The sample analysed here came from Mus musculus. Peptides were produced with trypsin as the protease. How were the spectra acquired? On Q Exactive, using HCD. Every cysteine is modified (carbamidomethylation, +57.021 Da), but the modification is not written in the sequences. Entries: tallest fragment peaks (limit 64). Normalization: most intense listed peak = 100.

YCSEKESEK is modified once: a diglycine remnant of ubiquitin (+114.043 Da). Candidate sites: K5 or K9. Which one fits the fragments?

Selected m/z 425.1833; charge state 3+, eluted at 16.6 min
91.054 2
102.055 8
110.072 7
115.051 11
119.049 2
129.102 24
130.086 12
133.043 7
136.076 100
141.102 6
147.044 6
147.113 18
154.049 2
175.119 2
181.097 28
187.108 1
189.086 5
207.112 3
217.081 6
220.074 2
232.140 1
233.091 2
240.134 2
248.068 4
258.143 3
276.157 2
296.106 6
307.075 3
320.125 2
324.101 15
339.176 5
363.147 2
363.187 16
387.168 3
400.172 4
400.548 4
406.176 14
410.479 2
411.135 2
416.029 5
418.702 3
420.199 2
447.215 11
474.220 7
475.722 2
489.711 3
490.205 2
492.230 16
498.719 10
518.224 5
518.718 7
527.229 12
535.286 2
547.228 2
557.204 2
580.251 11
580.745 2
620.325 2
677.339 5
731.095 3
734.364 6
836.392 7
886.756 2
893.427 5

K5 is the site: YCSEK(gg)ESEK. The assignment to K5 agrees with y1+ at 147.113, y3+ at 363.187 and y4+ at 492.230, while the assignment to K9 does not.

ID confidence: near certain, 99%
Annotated peaks: E immonium = 102.06 | y1-H2O+ = 129.10 | y1-NH3+ = 130.09 | C(cam) immonium = 133.04 | Y immonium = 136.08 | y1+ = 147.11 | int. SE-CO = 189.09 | int. SE = 217.08 | int. CS-CO = 220.07 | int. CS = 248.07 | y2-H2O+ = 258.14 | y2+ = 276.16 | a2+ = 296.11 | b2+ = 324.10 | y3+ = 363.19 | b3+ = 411.14 | y4-H2O+ = 474.22 | y7++ = 475.72 | y4+ = 492.23 | y8-NH3++ = 547.23 | y5+ = 734.36